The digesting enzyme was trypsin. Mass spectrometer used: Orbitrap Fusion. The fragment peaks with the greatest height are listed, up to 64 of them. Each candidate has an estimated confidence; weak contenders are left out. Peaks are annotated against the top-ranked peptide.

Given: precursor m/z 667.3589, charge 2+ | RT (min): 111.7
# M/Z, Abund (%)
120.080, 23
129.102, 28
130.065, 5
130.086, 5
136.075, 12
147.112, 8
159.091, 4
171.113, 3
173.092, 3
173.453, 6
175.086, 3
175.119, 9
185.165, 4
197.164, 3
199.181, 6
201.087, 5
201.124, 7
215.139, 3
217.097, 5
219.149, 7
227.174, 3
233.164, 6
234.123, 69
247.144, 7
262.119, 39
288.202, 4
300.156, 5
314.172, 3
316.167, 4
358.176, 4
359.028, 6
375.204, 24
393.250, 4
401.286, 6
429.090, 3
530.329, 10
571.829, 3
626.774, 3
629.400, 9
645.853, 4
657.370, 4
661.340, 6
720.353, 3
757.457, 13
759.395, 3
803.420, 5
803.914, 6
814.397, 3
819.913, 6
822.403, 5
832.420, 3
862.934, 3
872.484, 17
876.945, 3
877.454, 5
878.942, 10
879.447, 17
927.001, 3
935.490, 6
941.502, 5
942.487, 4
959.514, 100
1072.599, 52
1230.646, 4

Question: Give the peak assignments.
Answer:
- F immonium, 120.080
- y1, 175.119
- internal LI-CO, 199.181
- internal IS, 201.124
- internal LI, 227.174
- a2, 234.123
- b2, 262.119
- y2, 288.202
- b3-NH3, 358.176
- b3, 375.204
- y3, 401.286
- y4, 530.329
- y5, 629.400
- y6, 757.457
- y7, 872.484
- y8-H2O, 941.502
- y8-NH3, 942.487
- y8, 959.514
- y9, 1072.599

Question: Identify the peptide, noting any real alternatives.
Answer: NFISDQVELIR - firm, 99%